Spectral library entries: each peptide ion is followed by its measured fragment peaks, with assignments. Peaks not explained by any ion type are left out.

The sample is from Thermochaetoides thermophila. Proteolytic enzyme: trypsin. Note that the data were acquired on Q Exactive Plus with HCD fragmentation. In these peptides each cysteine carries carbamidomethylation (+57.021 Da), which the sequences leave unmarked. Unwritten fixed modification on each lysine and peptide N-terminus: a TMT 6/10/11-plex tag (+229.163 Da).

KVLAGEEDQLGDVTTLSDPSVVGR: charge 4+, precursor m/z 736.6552
(175.118 3) = y1+, (185.092 7) = PS internal, (187.107 2) = SV internal, (201.123 3) = VT internal, (230.169 4) = whole tag, (232.140 5) = y2+
(244.092 2) = DQ internal, (266.150 3) = PSV-H2O internal, (284.160 3) = PSV internal, (286.139 6) = LGD internal, (307.684 3) = y6++, (331.208 4) = y3+
(400.293 3) = b3++, (435.811 7) = b4++, (464.323 3) = b5++, (517.308 3) = y5+, (528.843 15) = b6++, (593.365 18) = b7++
(596.349 2) = y6-H2O+, (614.361 100) = y6+, (641.872 4) = b8-H2O++, (650.878 46) = b8++, (705.901 5) = b9-H2O++, (714.907 90) = b9++
(729.388 13) = y7+, (771.450 21) = b10++, (791.440 2) = b11-NH3++, (799.579 2) = b3+, (799.961 11) = b11++, (816.420 37) = y8+
(848.467 4) = b12-H2O++, (848.964 7) = b12-NH3++, (857.473 100) = b12++, (907.008 11) = b13++, (929.504 17) = y9+, (948.527 5) = b14-H2O++
(957.531 2) = b14++, (999.049 3) = b15-H2O++, (1030.551 15) = y10+, (1131.598 17) = y11+, (1300.757 3) = b8+
Match probability: 0.99

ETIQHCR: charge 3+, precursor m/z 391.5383
(110.071 28) = Imm-H, (112.087 6) = Imm-R-NH3, (133.043 3) = Imm-C(cam), (158.092 8) = y1-NH3+, (175.119 36) = y1+, (230.170 18) = whole tag
(236.607 11) = y3++, (266.124 3) = QH internal, (292.122 6) = y4-NH3++, (298.096 5) = HC internal, (318.122 10) = y2-NH3+, (331.217 12) = a1+
(335.149 36) = y2+, (359.212 52) = b1+, (385.863 3) = parent-NH3+++, (426.154 3) = QHC internal, (432.264 28) = a2+, (442.249 12) = b2-H2O+
(455.181 7) = y3-NH3+, (460.259 100) = b2+, (472.207 47) = y3+, (545.349 14) = a3+, (555.333 3) = b3-H2O+, (573.344 21) = b3+
(582.256 4) = y4-H2O+, (583.239 41) = y4-NH3+, (600.266 26) = y4+, (673.408 3) = a4+, (701.403 7) = b4+
Match probability: 0.99

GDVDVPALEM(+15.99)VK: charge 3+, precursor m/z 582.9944
(141.102 6) = PA-CO internal, (169.097 16) = PA internal, (230.170 24) = whole tag, (243.133 5) = LE internal, (279.693 5) = y3-CH4SO++, (282.180 7) = PAL internal
(311.692 5) = y3++, (376.274 75) = y1+, (402.217 5) = b2+, (411.222 8) = VDVP internal, (475.343 42) = y2+, (516.801 7) = y7++
(558.380 22) = y3-CH4SO+, (561.662 5) = parent-CH4SO+++, (616.311 88) = b4+, (622.378 23) = y3+, (715.381 100) = b5+, (733.409 5) = y4-H2O+
(751.422 22) = y4+, (800.508 8) = y5-CH4SO+, (812.434 6) = b6+, (855.474 8) = a7+, (864.508 7) = y5+, (871.542 6) = y6-CH4SO+
(883.470 55) = b7+, (935.545 4) = y6+, (996.557 7) = b8+, (1125.595 4) = b9+
Match probability: 0.99